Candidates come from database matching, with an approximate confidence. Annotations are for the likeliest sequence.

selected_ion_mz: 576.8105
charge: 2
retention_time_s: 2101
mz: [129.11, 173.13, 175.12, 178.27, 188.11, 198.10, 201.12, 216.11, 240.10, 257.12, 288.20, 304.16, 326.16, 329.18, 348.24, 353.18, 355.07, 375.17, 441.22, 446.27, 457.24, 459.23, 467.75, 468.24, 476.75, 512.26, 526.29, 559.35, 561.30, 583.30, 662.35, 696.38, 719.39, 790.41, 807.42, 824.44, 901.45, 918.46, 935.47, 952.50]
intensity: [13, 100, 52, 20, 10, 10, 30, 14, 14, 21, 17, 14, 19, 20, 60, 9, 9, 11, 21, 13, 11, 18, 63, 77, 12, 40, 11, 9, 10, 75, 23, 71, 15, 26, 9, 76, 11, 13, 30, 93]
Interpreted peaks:
- 175.12: y1 +R
- 304.16: y2 +E
- 441.22: y3 +H
- 512.26: y4 +A
- 583.30: y5 +A
- 696.38: y6 +L
- 824.44: y7 +Q
- 952.50: y8 +Q
- 476.75: y8^2+
- 526.29: y9^2+ +V
- 201.12: b2 +TV
- 329.18: b3 +Q
- 457.24: b4 +Q
- 807.42: y7-NH3
- 935.47: y8-NH3
- 467.75: y8-H2O^2+
- 468.24: y8-NH3^2+
- 173.13: a2
- 257.12: internal QQ
Peptide: TVQQLAAHER
Probability: 99%
Monoisotopic mass: 1151.6047 Da
Matched intensity: 71%
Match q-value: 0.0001
Protein's organism: Rhizobium etli

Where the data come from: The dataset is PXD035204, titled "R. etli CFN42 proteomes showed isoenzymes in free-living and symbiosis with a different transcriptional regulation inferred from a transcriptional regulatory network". Organism of origin: Rhizobium etli CFN 42. The sample: strain: CFN42; material: free-living cells; setting: free-living culture; time: 6 h growth; medium: minimal medium with ammonium chloride and succinate. Protease: trypsin. Fragmentation: HCD; instrument: LTQ.